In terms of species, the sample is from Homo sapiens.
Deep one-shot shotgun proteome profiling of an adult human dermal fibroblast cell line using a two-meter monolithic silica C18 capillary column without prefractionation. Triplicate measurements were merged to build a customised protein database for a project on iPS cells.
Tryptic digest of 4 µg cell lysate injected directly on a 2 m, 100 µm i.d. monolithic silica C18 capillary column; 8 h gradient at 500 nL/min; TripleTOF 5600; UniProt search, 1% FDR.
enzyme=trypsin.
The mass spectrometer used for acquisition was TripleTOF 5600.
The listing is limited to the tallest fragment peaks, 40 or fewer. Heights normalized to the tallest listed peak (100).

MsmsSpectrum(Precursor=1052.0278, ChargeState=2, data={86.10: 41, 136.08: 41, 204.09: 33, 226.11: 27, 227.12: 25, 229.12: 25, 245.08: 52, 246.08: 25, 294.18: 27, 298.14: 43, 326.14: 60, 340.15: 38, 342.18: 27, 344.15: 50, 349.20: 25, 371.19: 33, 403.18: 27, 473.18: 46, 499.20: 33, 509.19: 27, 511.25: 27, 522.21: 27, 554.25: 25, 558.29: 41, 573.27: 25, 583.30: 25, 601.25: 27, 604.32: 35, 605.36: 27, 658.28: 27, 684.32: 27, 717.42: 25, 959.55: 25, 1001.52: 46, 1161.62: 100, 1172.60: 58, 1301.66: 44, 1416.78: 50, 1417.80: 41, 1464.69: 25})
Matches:
* EVDEVDAALSDLEITLEGGK - good, 90%
Chemical formula: C89H147N21O37
Precursor mass error: +6.8 ppm
Explained intensity: 26%
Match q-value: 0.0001
From protein: Fermitin family homolog 2 (FERMT2, Q96AC1)
Species: Homo sapiens
Fragment assignments: 1161.62 = y11; 344.15 = b3; 1416.78 = y14; 86.10 = imm L/I; 371.19 = int. DAAL; 229.12 = b2; 554.25 = b5-H2O; 959.55 = y9; 717.42 = y7